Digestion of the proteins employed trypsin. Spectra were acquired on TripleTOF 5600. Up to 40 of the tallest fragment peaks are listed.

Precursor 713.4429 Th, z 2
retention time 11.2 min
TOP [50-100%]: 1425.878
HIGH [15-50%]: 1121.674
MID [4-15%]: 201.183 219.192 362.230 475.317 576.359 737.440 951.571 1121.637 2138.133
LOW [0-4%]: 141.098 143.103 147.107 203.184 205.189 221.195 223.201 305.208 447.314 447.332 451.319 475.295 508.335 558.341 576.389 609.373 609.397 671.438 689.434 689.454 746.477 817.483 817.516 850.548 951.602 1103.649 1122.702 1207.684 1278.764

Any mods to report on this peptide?
Yes, report an iTRAQ 8-plex tag on the N-terminus and an iTRAQ 8-plex tag on K9.

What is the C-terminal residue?
Lysine, symbol K.

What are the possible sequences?
[iTRAQ8plex]-GITLGATGK[iTRAQ8plex]
Estimated probability: 99%

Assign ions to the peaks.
{"y1": 451.319, "y2": 508.335, "y3": 609.397, "y5": 737.440, "y7": 951.571, "b1": 362.230, "b2": 475.317, "b3": 576.359, "b4": 689.454, "b5": 746.477, "b6": 817.516, "b4-18": 671.438, "a2": 447.332, "prec": 1425.878}

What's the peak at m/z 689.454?
m/z 689.454 is identified as b4, representing the first 4 residues (GITL), charge 1+.

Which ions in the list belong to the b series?
b1, b2, b3, b4, b5 and b6.